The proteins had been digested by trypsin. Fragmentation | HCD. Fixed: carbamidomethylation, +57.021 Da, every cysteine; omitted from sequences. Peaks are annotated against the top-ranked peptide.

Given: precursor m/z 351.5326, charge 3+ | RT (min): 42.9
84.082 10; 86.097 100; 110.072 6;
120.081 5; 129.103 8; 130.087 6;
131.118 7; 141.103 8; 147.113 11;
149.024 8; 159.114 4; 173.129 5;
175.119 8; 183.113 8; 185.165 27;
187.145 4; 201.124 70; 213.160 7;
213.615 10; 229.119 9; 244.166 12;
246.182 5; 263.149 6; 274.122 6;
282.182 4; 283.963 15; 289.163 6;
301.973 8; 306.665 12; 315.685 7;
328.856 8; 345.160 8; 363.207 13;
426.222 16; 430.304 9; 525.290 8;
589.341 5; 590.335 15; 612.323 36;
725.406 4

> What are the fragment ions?
86.097,imm. L/I
110.072,imm. H
175.119,y1
185.165,internal LV-CO
201.124,a2
213.160,internal LV
213.615,y3++
229.119,b2
263.149,y4++
289.163,y2
306.665,y5++
363.207,y6++
426.222,y3
525.290,y4
612.323,y5
725.406,y6

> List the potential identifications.
DLVLSVHNR [firm]

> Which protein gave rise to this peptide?
Spliceosome associated factor 3, U4/U6 recycling protein (SART3, Q15020), residues 362 to 370.

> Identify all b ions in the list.
b2.